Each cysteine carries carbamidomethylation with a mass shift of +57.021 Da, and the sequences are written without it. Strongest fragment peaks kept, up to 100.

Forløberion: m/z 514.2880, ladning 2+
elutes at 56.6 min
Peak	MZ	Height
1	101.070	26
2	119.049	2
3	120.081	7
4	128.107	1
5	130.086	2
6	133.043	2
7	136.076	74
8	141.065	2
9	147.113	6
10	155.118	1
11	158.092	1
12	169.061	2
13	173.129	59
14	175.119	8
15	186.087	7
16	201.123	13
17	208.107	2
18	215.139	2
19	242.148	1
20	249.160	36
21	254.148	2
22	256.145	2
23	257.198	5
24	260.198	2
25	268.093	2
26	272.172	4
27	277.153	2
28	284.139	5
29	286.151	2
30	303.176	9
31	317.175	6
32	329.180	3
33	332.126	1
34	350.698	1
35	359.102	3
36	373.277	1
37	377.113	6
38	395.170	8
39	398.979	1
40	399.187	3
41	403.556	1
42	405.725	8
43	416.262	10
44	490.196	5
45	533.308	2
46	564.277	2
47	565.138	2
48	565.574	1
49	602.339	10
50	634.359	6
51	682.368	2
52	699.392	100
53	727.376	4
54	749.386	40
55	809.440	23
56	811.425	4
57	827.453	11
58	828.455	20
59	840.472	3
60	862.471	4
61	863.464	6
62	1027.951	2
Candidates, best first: {"SIQPWLQR": "99%"}
Molecular formula: C47H74N14O12
Calculated mass: 1026.5611 Da
Matched intensity: 43%
Cleavages seen: 6 of 7
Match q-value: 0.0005
Organism: Drosophila melanogaster
Measured neutral mass: 1026.561 Da
What each peak is:
mz,ion
175.119,y1
303.176,y2
416.262,y3
602.339,y4
699.392,y5
827.453,y6
201.123,b2
329.180,b3
158.092,y1-NH3
286.151,y2-NH3
682.368,y5-NH3
173.129,a2
101.070,Q immonium

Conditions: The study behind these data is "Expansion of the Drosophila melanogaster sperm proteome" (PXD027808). Organism of origin: Drosophila melanogaster. Sample conditions: strain: w1118; material: sperm from seminal vesicles; time: 7 days old; medium: cornmeal medium. Enzyme: trypsin. Measured on Q Exactive.